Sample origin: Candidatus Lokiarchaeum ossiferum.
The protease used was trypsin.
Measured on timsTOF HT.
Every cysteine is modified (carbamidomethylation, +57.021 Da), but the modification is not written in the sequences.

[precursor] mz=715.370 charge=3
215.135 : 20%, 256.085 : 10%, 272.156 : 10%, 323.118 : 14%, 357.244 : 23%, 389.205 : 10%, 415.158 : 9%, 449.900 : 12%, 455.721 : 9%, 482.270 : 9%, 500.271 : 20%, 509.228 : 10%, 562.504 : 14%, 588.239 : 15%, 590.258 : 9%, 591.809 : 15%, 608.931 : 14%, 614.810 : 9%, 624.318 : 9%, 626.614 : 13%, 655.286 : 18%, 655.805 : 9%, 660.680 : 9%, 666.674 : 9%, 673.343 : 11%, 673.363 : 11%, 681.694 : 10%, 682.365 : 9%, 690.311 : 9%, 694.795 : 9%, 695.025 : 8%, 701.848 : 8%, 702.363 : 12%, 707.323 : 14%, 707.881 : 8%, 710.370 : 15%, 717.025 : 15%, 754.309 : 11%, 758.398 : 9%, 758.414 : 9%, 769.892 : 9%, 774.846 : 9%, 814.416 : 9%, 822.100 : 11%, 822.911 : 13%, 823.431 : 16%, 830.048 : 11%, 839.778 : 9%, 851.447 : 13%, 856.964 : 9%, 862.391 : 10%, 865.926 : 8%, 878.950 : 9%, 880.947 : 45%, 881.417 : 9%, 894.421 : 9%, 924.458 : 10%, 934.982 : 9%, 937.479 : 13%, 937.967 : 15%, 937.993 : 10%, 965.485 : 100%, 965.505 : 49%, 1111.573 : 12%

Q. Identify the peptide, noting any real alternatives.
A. TLGLDEIGYAFLHNPNELK [confident]

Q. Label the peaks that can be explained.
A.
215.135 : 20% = b2+, 256.085 : 10% = unknown, 272.156 : 10% = b3+, 323.118 : 14% = unknown, 357.244 : 23% = unknown, 389.205 : 10% = unknown, 415.158 : 9% = unknown, 449.900 : 12% = unknown, 455.721 : 9% = unknown, 482.270 : 9% = unknown, 500.271 : 20% = b5+, 509.228 : 10% = unknown, 562.504 : 14% = unknown, 588.239 : 15% = unknown, 590.258 : 9% = unknown, 591.809 : 15% = y10++, 608.931 : 14% = unknown, 614.810 : 9% = unknown, 624.318 : 9% = unknown, 626.614 : 13% = unknown, 655.286 : 18% = unknown, 655.805 : 9% = unknown, 660.680 : 9% = unknown, 666.674 : 9% = unknown, 673.343 : 11% = y11++, 673.363 : 11% = unknown, 681.694 : 10% = unknown, 682.365 : 9% = unknown, 690.311 : 9% = unknown, 694.795 : 9% = unknown, 695.025 : 8% = unknown, 701.848 : 8% = y12++, 702.363 : 12% = unknown, 707.323 : 14% = unknown, 707.881 : 8% = unknown, 710.370 : 15% = unknown, 717.025 : 15% = unknown, 754.309 : 11% = unknown, 758.398 : 9% = y13++, 758.414 : 9% = unknown, 769.892 : 9% = unknown, 774.846 : 9% = unknown, 814.416 : 9% = unknown, 822.100 : 11% = unknown, 822.911 : 13% = y14++, 823.431 : 16% = unknown, 830.048 : 11% = unknown, 839.778 : 9% = unknown, 851.447 : 13% = unknown, 856.964 : 9% = unknown, 862.391 : 10% = unknown, 865.926 : 8% = unknown, 878.950 : 9% = unknown, 880.947 : 45% = unknown, 881.417 : 9% = unknown, 894.421 : 9% = unknown, 924.458 : 10% = unknown, 934.982 : 9% = unknown, 937.479 : 13% = unknown, 937.967 : 15% = unknown, 937.993 : 10% = unknown, 965.485 : 100% = y17++, 965.505 : 49% = unknown, 1111.573 : 12% = y9+

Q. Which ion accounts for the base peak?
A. The ion at m/z 965.485 is y17++, corresponding to the last 17 residues (GLDEIGYAFLHNPNELK), charge 2+.